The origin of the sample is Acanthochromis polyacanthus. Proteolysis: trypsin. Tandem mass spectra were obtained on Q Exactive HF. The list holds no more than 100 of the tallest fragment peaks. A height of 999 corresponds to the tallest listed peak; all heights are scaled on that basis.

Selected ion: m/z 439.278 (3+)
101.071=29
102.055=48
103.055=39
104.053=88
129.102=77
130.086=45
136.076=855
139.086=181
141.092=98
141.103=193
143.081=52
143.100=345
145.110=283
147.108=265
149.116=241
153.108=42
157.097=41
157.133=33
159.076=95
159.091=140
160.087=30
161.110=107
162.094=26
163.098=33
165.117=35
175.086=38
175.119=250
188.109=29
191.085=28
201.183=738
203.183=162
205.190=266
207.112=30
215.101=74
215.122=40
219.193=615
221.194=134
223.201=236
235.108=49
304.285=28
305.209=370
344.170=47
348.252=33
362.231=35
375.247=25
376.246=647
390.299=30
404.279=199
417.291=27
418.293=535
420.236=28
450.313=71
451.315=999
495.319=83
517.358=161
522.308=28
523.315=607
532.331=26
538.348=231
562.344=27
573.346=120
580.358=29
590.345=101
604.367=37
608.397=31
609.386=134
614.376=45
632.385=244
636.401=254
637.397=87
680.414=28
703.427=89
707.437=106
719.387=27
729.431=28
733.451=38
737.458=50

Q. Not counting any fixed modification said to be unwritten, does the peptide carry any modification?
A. Yes. Modification list: an iTRAQ 8-plex tag on the N-terminus and an iTRAQ 8-plex tag on K7.

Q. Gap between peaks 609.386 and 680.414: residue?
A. gap=71.028; residue=alanine (A); residue mass=71.037

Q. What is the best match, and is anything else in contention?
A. (itraq8)-AFLAASK(itraq8) (very high, 99%)

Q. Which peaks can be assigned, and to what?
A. tag ion at 305.209, a1 at 348.252, b1 at 376.246, y1 at 451.315, a2 at 495.319, b2 at 523.315, y2 at 538.348, a3 at 608.397, y3 at 609.386, b3 at 636.401, y4 at 680.414, b4 at 707.437

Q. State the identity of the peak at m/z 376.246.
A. At m/z 376.246: b1, corresponding to the first residue (A), charge 1+.

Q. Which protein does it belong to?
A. Dehydrogenase/reductase 12-like a (A0A3Q1EZH8), residues 21 to 27.